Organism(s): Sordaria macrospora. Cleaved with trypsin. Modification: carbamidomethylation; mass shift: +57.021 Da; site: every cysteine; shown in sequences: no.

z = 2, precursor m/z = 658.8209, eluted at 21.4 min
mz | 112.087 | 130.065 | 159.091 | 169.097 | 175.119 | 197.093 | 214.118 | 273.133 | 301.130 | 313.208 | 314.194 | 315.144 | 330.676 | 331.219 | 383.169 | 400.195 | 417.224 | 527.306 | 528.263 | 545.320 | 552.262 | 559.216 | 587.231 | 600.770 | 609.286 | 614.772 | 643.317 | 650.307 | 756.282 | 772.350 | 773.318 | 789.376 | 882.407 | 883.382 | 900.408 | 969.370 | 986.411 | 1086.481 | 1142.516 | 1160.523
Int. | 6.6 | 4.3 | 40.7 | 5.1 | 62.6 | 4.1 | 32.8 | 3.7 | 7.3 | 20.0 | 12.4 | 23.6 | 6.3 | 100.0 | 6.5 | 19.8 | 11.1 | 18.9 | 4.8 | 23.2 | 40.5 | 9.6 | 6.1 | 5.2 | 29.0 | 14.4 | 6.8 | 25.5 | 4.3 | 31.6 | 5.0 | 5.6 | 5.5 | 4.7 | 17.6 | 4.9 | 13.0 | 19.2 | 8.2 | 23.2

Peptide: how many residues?
Peptide length = 10 residues.

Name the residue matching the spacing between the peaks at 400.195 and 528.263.
The step is 128.068; glutamine (Q) has residue mass 128.059 and matches it.

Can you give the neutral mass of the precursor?
1315.627 Da, the result of (m/z minus 1.00728) times 2.

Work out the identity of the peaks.
y1 +R 175.119 | y2 +R 331.219 | y4 +VD 545.320 | y5++ +D 330.676 | y6 +E 789.376 | y8++ +WQ 552.262 | y9++ +N 609.286 | b2 +VN 214.118 | b3 +W 400.195 | b4 +Q 528.263 | b8 986.411 | b9 +R 1142.516 | y2-H2O 313.208 | y2-NH3 314.194 | y4-H2O 527.306 | y5-NH3 643.317 | y6-NH3 772.350 | y7-NH3 900.408 | y8-NH3 1086.481 | y9-NH3++ 600.770 | b2-NH3 197.093 | b3-NH3 383.169 | precursor-NH3++ 650.307 | internal-NW-CO 273.133 | internal-NW 301.130 | internal-WQ 315.144 | internal-WQED 559.216 | immonium R-NH3 112.087 | immonium W 159.091

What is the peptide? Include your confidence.
VNWQEDVDRR, probability 0.99